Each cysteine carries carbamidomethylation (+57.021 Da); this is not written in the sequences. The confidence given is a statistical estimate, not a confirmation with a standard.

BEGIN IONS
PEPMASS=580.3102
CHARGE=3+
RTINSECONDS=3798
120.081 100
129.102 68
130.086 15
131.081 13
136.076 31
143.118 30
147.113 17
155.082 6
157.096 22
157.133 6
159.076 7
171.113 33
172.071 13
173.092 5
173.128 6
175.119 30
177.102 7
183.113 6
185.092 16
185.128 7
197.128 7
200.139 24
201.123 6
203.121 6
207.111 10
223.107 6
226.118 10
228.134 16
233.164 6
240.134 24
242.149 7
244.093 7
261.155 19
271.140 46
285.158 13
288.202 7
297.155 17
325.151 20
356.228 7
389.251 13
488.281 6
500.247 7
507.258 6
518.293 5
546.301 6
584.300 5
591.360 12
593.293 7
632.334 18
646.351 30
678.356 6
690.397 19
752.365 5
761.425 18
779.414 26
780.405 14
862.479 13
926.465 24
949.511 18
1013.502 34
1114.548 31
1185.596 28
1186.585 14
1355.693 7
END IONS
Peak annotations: 147.113 is y1 +K; 261.155 is y2 +N; 131.081 is y2^2+; 389.251 is y3 +K; 518.293 is y4 +E; 632.334 is y5 +N; 779.414 is y6 +F; 926.465 is y7 +F; 1013.502 is y8 +S; 507.258 is y8^2+; 1114.548 is y9 +T; 1185.596 is y10 +A; 593.293 is y10^2+; 1355.693 is y12 +GL; 678.356 is y12^2+; 157.096 is b2 +VG; 271.140 is b3 +N; 130.086 is y1-NH3; 584.300 is y10-H2O^2+; 129.102 is a2; 143.118 is int LG-CO; 155.082 is int AT-H2O; 157.133 is int LA-CO; 171.113 is int LG; 172.071 is int GN; 173.092 is int AT; 185.128 is int LA; 200.139 is int NL-CO; 228.134 is int NL; 242.149 is int GLA; 244.093 is int NE; 285.158 is int GNL; 120.081 is immonium F
Assignment: VGNLGLATSFFNEKNK, 99%
Elemental formula: C78H123N21O24; Monoisotopic mass: 1737.9050 Da; Error: +2.2 ppm; Share of listed intensity explained: 63%; Protein match: RNA helicase (DPMN_135998, A0A9D4JDD9); Protein positions: 661-676; Organism: Dreissena polymorpha; Measured neutral mass: 1737.909 Da

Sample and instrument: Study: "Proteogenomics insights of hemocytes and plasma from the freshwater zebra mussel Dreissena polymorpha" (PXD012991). The sample derives from Dreissena polymorpha. Cleaved with trypsin. Instrument | Q Exactive.